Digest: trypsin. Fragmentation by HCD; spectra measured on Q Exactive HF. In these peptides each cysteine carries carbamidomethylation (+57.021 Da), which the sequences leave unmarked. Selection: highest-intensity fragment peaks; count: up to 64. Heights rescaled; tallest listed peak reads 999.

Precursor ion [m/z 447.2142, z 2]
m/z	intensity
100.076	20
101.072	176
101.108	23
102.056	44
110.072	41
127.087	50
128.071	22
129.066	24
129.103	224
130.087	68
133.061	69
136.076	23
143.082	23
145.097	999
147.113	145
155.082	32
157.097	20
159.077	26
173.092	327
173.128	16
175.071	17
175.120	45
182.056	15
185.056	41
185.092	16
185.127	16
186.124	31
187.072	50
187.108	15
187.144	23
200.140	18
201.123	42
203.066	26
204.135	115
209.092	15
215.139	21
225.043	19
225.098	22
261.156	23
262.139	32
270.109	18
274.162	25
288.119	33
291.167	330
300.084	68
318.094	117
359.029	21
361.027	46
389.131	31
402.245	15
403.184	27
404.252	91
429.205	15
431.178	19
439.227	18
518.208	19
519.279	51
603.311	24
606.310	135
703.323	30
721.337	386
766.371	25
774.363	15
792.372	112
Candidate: TADSDISGK
Conf.: 99%
Could also be: none close
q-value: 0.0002 | Termini: one end was not made by the enzyme | Residues whose order the peaks leave open: none
Identified fragments: 101.108 (immonium K), 129.103 (y1-18), 130.087 (y1-17), 145.097 (a2), 147.113 (y1), 155.082 (b2-18), 159.077 (internal-AD-28), 173.092 (b2), 173.128 (internal-IS-28), 175.071 (internal-DS-28), 185.056 (internal-DS-18), 186.124 (y2-18), 187.072 (internal-AD), 187.108 (y2-17), 201.123 (internal-IS), 203.066 (internal-DS), 204.135 (y2), 270.109 (b3-18), 288.119 (b3), 291.167 (y3), 300.084 (internal-DSD-18), 318.094 (internal-DSD), 389.131 (internal-ADSD), 403.184 (internal-SDIS), 404.252 (y4), 431.178 (internal-DSDI), 519.279 (y5), 606.310 (y6), 703.323 (y7-18), 721.337 (y7), 774.363 (y8-18), 792.372 (y8)